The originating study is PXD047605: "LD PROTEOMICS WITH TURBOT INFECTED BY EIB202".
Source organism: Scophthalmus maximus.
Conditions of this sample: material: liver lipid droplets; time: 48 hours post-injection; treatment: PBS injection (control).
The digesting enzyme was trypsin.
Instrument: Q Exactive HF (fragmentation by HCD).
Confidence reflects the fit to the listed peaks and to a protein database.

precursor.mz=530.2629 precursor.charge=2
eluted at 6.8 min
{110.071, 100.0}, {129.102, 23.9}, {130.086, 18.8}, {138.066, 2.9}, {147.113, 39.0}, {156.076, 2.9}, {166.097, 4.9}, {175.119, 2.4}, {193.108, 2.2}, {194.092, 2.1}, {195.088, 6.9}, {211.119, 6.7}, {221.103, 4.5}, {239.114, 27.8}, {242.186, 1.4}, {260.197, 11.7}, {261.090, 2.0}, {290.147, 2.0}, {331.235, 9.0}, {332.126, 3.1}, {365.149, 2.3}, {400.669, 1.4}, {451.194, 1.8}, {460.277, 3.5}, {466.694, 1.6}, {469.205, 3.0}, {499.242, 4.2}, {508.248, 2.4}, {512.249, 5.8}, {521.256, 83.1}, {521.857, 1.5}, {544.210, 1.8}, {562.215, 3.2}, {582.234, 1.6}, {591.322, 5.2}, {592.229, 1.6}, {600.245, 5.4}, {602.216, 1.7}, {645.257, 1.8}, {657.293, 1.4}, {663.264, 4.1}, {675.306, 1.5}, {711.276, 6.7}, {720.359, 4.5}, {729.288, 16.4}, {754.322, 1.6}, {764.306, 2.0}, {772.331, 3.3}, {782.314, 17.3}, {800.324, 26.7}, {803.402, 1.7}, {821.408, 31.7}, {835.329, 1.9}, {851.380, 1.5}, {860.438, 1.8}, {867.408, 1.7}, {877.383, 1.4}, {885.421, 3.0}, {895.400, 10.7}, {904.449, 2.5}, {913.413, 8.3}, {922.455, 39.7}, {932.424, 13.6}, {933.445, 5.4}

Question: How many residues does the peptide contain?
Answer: It has 9 residues.

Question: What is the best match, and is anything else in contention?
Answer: HTTEMEALK
ID confidence: near certain
Not ruled out: none close

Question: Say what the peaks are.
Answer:
147.113  y1+ +K
260.197  y2+ +L
331.235  y3+ +A
460.277  y4+ +E
591.322  y5+ +M
720.359  y6+ +E
821.408  y7+ +T
922.455  y8+ +T
239.114  b2+ +HT
469.205  b4+ +TE
600.245  b5+ +M
729.288  b6+ +E
365.149  b6++
800.324  b7+ +A
400.669  b7++
913.413  b8+ +L
129.102  y1-H2O+
130.086  y1-NH3+
242.186  y2-H2O+
803.402  y7-H2O+
904.449  y8-H2O+
221.103  b2-H2O+
451.194  b4-H2O+
582.234  b5-H2O+
711.276  b6-H2O+
782.314  b7-H2O+
895.400  b8-H2O+
211.119  a2+
772.331  a7+
885.421  a8+
521.256  p-H2O++
261.090  EM internal
332.126  MEA internal
110.071  immonium H

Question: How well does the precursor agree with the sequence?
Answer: theoretical_mz=530.2606; error=+4.3 ppm.